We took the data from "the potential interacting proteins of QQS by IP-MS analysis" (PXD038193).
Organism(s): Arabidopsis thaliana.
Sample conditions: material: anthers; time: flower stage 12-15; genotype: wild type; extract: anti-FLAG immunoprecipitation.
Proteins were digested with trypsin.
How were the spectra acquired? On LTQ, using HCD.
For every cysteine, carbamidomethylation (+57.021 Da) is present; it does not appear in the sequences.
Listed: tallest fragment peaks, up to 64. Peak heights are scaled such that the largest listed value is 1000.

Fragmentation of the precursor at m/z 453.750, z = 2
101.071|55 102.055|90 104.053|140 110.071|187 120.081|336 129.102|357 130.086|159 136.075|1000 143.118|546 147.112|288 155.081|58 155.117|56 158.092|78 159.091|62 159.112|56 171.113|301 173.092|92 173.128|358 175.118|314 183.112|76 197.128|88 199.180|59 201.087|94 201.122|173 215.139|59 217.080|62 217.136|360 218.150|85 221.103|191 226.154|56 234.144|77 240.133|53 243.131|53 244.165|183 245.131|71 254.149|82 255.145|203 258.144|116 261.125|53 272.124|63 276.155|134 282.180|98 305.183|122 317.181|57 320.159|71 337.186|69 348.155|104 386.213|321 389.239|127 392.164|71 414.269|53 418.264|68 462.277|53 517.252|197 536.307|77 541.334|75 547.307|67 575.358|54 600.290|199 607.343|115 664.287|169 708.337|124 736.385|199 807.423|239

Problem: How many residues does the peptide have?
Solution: Number of residues: 8.

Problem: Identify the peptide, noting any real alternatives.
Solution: VAEAFLEK
Posterior probability: 99%

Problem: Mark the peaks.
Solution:
ion	m/z
a_2	143.118
y_1-H2O	129.102
imm. F	120.081
b_2	171.113
y_1	147.112
y_7	807.423
y_6	736.385
y_1-NH3	130.086
y_2	276.155
y_3	389.239
y_2-H2O	258.144
y_5	607.343
int EAF	348.155
imm. E	102.055
y_4	536.307
int AEA	272.124

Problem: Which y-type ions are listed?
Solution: y1, y2, y3, y4, y5, y6 and y7.

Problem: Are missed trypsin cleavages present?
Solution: No, none.